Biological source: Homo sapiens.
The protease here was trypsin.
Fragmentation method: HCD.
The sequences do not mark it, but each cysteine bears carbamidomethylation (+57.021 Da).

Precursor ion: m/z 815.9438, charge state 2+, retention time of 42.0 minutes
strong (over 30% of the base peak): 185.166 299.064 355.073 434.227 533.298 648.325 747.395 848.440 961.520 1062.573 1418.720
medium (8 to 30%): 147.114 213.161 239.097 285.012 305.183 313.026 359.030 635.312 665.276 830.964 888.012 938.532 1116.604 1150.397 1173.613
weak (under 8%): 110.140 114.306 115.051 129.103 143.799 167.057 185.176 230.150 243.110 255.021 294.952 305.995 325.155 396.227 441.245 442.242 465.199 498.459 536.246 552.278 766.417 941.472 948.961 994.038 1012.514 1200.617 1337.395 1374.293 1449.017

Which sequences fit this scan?
VLGGNQTLTVN[+0.9840]VEGTK
How sure: 99%

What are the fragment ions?
147.114  y1
305.183  y3
434.227  y4
533.298  y5
648.325  y6
747.395  y7
848.440  y8
961.520  y9
1062.573  y10
1418.720  y14
213.161  b2
441.245  b5
129.103  y1-18
230.150  y2-18
1173.613  y11-17
552.278  b6-17
766.417  b8-17
185.166  a2
115.051  internal GG
243.110  internal NQ

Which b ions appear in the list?
b2 and b5.

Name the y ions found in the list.
y1, y3, y4, y5, y6, y7, y8, y9, y10 and y14.

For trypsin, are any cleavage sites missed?
None were missed.